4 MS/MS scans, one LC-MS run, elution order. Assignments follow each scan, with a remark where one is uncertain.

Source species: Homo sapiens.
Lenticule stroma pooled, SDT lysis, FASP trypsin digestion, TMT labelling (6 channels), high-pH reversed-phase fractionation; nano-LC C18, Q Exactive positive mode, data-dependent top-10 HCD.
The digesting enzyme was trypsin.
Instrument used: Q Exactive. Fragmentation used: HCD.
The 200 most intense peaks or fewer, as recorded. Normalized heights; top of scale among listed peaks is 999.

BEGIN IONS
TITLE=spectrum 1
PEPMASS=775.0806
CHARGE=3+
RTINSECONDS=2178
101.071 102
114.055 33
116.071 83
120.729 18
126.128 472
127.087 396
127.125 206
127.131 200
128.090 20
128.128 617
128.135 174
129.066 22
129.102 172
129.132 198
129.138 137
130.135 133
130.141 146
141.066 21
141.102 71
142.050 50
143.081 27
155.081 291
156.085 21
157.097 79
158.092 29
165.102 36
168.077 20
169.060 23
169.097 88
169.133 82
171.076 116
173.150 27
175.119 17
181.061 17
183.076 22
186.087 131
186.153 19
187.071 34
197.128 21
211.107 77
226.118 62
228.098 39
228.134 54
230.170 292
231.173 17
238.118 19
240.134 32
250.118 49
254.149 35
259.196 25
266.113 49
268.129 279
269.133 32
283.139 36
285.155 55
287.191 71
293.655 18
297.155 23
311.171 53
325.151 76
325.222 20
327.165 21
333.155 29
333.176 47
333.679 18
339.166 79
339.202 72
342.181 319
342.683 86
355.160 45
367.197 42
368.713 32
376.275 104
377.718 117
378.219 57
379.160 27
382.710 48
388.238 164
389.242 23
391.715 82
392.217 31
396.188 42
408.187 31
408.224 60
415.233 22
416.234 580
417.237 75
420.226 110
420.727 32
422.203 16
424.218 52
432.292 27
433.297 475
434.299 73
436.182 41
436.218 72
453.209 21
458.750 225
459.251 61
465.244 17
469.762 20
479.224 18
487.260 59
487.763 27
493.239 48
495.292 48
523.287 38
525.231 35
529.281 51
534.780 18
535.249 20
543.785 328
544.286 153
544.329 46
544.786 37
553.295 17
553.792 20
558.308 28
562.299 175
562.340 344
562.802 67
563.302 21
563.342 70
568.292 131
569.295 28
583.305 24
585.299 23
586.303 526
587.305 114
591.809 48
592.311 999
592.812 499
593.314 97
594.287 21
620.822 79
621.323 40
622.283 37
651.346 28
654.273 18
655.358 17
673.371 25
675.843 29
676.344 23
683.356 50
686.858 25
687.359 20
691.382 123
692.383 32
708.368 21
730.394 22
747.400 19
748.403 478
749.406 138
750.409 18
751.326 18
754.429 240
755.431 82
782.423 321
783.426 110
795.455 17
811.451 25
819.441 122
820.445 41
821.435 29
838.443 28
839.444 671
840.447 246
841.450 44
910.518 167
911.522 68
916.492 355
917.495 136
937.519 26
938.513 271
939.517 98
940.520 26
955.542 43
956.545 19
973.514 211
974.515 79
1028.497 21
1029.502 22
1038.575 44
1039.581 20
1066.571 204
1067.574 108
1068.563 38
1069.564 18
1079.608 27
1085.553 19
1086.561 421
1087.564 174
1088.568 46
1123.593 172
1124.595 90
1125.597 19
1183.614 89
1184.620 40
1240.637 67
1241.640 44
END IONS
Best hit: no reliable match

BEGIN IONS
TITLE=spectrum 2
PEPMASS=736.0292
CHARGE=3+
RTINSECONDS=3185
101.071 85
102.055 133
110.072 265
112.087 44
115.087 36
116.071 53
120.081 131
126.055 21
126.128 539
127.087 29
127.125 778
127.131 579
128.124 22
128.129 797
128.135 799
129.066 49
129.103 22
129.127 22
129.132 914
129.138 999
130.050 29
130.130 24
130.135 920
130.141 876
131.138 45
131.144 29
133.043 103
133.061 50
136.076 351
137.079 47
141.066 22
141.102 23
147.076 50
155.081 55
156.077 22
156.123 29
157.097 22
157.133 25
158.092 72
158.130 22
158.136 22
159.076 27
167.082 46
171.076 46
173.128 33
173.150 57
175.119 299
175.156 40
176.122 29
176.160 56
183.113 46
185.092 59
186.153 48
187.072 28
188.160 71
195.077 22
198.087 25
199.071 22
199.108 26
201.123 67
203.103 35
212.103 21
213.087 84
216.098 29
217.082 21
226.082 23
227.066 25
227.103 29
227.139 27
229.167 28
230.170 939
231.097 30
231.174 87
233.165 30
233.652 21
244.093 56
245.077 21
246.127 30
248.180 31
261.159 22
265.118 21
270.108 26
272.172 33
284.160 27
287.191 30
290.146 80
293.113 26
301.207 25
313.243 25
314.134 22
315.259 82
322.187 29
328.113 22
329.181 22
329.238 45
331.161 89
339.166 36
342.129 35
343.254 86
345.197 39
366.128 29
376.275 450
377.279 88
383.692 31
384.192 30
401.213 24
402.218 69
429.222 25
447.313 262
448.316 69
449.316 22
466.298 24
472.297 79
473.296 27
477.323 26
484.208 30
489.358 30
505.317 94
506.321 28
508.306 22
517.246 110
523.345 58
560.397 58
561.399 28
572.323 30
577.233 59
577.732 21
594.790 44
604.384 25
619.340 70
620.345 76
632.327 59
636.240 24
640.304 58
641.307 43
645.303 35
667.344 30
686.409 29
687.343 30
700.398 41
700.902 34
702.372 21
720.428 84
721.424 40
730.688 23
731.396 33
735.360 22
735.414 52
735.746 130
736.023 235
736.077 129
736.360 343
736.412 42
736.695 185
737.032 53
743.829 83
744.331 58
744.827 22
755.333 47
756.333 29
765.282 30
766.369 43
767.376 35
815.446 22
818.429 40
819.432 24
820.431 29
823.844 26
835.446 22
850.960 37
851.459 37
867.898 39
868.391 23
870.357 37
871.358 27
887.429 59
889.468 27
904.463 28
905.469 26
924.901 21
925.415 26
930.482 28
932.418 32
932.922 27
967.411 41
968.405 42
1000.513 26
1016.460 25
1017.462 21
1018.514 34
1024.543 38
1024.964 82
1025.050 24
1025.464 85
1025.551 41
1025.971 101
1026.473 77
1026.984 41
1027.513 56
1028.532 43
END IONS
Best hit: [+229.1629]-IEC[+57.0215]VSAETTEDC[+57.0215]IAK[+229.1629], carrying a sodium ion in place of a proton (+21.982 Da) at an undetermined site 0.90
Species: Homo sapiens
Peak labels:
376.28: y1
447.31: y2
560.40: y3
720.43: y4
429.22: y5(2+)
594.79: y8(2+)
867.90: y13(2+)
932.42: y14(2+)
343.25: b1
472.30: b2
632.33: b3
731.40: b4
818.43: b5
889.47: b6
1018.51: b7
315.26: a1
102.06: imm. E
133.04: imm. C(cam)
230.17: intact tag
126.13: reporter
127.13: reporter
127.13: reporter
128.12: reporter
128.13: reporter
128.14: reporter
129.13: reporter
129.13: reporter
129.14: reporter
130.13: reporter
130.14: reporter
130.14: reporter
131.14: reporter
131.14: reporter
231.17: intact tag M+1
377.28: y1 M+1
448.32: y2 M+1
449.32: y2 M+2
473.30: b2 M+1
561.40: y3 M+1
819.43: b5 M+1
932.92: y14(2+) M+1

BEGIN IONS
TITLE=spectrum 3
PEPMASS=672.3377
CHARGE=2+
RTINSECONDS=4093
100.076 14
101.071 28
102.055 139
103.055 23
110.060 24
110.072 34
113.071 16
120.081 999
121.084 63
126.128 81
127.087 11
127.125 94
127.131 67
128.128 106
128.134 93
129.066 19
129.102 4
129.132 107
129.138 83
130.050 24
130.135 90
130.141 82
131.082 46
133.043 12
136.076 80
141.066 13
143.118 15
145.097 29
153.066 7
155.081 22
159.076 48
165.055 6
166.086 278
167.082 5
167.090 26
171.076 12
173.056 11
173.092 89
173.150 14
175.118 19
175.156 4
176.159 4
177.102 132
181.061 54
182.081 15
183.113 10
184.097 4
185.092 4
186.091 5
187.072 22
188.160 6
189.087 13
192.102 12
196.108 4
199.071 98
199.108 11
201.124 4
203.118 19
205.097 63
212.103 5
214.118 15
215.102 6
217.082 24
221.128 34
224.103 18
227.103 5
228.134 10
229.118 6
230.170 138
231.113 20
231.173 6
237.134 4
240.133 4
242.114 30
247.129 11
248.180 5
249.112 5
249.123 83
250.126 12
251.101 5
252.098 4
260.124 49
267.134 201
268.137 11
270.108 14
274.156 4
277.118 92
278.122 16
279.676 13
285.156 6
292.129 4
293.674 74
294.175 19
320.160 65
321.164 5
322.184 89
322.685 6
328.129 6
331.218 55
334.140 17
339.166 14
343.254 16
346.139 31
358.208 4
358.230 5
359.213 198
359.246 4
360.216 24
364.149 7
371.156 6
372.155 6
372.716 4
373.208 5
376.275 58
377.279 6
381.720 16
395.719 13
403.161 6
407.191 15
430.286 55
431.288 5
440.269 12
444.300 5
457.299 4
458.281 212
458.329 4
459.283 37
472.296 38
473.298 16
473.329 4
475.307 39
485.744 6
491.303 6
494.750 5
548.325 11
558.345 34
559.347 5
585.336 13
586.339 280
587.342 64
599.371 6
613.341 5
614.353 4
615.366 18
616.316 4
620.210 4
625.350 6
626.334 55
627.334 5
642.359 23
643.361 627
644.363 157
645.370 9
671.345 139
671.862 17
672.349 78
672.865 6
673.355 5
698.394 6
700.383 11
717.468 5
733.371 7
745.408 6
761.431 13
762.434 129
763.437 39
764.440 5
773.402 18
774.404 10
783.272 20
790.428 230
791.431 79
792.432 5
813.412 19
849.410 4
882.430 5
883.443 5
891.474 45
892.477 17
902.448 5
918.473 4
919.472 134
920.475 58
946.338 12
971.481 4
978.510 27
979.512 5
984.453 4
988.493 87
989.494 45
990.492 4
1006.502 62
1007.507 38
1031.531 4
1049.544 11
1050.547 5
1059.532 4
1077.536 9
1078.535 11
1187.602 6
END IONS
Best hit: [+229.1629]-EVQGFESATF 0.99
Formula: C58[13C]4H91N12[15N]O20
Calculated mass: 1342.6608 Da
Cleavages seen: 9 of 9
Peak labels:
166.09: y1
267.13: y2
359.21: b1
458.28: b2
586.34: b3
643.36: b4
790.43: b5
919.47: b6
1006.50: b7
1077.54: b8
249.12: y2-H2O
320.16: y3-H2O
407.19: y4-H2O
440.27: b2-H2O
625.35: b4-H2O
626.33: b4-NH3
773.40: b5-NH3
902.45: b6-NH3
988.49: b7-H2O
1059.53: b8-H2O
331.22: a1
430.29: a2
558.35: a3
615.37: a4
762.43: a5
891.47: a6
978.51: a7
1049.54: a8
131.08: int SA-CO
141.07: int SA-H2O
145.10: int AT-CO
155.08: int AT-H2O
159.08: int SA
173.09: int AT
177.10: int GF-CO
189.09: int ES-CO
199.07: int ES-H2O
205.10: int GF
217.08: int ES
228.13: int VQ
242.11: int SAT-H2O
260.12: int SAT
277.12: int FE
285.16: int VQG
334.14: int GFE
346.14: int FES-H2O
364.15: int FES
101.07: imm. Q
102.06: imm. E
120.08: imm. F
230.17: intact tag
126.13: reporter
127.13: reporter
127.13: reporter
128.13: reporter
128.13: reporter
129.13: reporter
129.14: reporter
130.14: reporter
130.14: reporter
121.08: imm. F M+1
167.09: y1 M+1
231.17: intact tag M+1
250.13: y2-H2O M+1
268.14: y2 M+1
278.12: int FE M+1
321.16: y3-H2O M+1
360.22: b1 M+1
431.29: a2 M+1
459.28: b2 M+1
559.35: a3 M+1
587.34: b3 M+1
627.33: b4-NH3 M+1
644.36: b4 M+1
645.37: b4 M+2
763.44: a5 M+1
764.44: a5 M+2
774.40: b5-NH3 M+1
791.43: b5 M+1
792.43: b5 M+2
892.48: a6 M+1
920.48: b6 M+1
979.51: a7 M+1
989.49: b7-H2O M+1
990.49: b7-H2O M+2
1007.51: b7 M+1
1050.55: a8 M+1
1078.54: b8 M+1

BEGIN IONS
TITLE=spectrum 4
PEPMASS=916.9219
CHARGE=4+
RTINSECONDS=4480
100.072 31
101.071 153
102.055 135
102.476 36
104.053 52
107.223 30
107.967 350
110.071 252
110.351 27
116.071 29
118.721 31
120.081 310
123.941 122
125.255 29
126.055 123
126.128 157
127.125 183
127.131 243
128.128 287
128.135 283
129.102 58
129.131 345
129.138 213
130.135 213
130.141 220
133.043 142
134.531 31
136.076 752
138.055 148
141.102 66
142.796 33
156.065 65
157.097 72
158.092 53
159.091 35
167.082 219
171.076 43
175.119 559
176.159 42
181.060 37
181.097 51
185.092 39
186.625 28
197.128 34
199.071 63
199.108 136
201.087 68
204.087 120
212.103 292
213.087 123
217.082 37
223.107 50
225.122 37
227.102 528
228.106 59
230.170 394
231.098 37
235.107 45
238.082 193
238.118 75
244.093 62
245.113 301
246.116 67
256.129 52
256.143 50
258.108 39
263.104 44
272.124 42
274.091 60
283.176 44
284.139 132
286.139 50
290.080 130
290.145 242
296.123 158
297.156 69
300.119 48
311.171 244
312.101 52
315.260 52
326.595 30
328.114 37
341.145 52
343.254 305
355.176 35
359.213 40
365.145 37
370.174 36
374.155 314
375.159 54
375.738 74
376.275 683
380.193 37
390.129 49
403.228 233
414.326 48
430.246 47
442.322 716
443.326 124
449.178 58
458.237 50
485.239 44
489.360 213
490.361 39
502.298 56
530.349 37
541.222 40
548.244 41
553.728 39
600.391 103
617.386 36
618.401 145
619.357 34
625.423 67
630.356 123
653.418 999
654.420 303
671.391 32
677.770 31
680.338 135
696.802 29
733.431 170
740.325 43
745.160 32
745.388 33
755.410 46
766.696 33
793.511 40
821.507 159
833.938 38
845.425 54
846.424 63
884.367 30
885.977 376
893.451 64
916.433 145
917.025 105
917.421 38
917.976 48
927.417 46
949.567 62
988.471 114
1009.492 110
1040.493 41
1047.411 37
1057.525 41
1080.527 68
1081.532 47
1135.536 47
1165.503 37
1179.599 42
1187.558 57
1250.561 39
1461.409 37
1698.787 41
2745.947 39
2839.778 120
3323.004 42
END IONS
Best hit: [+229.1629]-LVPNPAQEDSNSDGVGDIC[+57.0215]ESDFDQDQVIDR picked at isotope +1 0.90
Formula: C148[13C]4H236N41[15N]O61S
Calculated mass: 3662.6481 Da
Cleavages seen: 14 of 30
Species: Homo sapiens
Peak labels:
175.12: y1
290.15: y2
403.23: y3
502.30: y4
630.36: y5
745.39: y6
988.47: y8
1135.54: y9
1250.56: y10
343.25: b1
442.32: b2
653.42: b4
821.51: b6
949.57: b7
158.09: y1-NH3
315.26: a1
414.33: a2
625.42: a4
793.51: a6
272.12: int DGV
286.14: int GDI
297.16: int PAQ
311.17: int VPN
380.19: int PNPA
541.22: int PAQED
101.07: imm. Q
102.06: imm. E
120.08: imm. F
133.04: imm. C(cam)
230.17: intact tag
126.13: reporter
127.13: reporter
127.13: reporter
128.13: reporter
128.14: reporter
129.13: reporter
129.14: reporter
130.14: reporter
130.14: reporter
443.33: b2 M+1
654.42: b4 M+1